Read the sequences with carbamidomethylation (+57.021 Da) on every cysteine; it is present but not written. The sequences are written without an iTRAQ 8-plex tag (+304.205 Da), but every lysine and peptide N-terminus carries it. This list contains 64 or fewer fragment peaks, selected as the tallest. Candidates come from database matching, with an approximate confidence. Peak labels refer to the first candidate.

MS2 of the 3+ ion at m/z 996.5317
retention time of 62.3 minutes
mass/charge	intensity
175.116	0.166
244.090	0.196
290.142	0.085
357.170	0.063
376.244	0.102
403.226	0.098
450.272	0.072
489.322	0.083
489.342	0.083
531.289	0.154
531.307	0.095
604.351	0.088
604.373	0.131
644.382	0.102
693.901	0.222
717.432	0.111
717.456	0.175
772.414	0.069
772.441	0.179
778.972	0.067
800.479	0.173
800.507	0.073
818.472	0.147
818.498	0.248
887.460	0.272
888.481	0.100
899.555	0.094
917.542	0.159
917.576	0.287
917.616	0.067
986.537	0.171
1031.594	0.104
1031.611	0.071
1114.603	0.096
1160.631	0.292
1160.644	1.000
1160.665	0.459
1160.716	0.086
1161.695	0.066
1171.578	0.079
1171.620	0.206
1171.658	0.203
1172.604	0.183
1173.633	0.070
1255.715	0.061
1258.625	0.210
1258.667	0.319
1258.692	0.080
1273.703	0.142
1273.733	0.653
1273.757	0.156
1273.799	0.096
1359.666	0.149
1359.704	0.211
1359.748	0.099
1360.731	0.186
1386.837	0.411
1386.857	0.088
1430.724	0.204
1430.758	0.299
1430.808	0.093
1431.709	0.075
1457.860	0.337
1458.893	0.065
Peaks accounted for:
- 175.116: y1
- 290.142: y2
- 376.244: b1
- 403.226: y3
- 489.342: b2
- 531.289: y4
- 604.351: b3
- 644.382: y5
- 717.456: b4
- 772.441: y6
- 800.479: b5-H2O
- 818.498: b5
- 887.460: y7
- 899.555: b6-H2O
- 917.576: b6
- 986.537: y8
- 1031.611: b7
- 1114.603: y9
- 1160.644: b8
- 1171.620: y10
- 1255.715: b9-H2O
- 1258.625: y11
- 1273.733: b9
- 1359.704: y12
- 1386.837: b10
- 1430.724: y13
- 1457.860: b11
Best match: AIDITVNELLAVATSGQVDQIQLDR with an M+1 precursor
Reliability: very likely, 85%
Other contenders: AIDITVNELLAVATSGQ[+0.9840]VDQIQLDR - long shot, 5%
Modifications: only the fixed ones | Elemental formula: C122[13C]7H220N35[15N]O44 | Calculated mass: 2985.6289 Da | Cleavages seen: 24 of 24 | Source protein: Complex III subunit II (Ahy_B03g066122, A0A445A372) | Taxon: Arachis hypogaea | Precursor neutral mass: 2986.573 Da (M+1 peak)

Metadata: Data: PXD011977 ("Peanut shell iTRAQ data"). Sample origin: Arachis hypogaea. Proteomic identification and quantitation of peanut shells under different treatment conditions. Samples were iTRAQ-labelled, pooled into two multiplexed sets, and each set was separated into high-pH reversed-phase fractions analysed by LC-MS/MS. Sample details: run type: fraction series; material: shell; extract: high-pH reversed-phase peptide fraction; itraq channels: mixed treatment conditions. Digestion: trypsin. The mass spectrometer used for acquisition was TripleTOF 5600.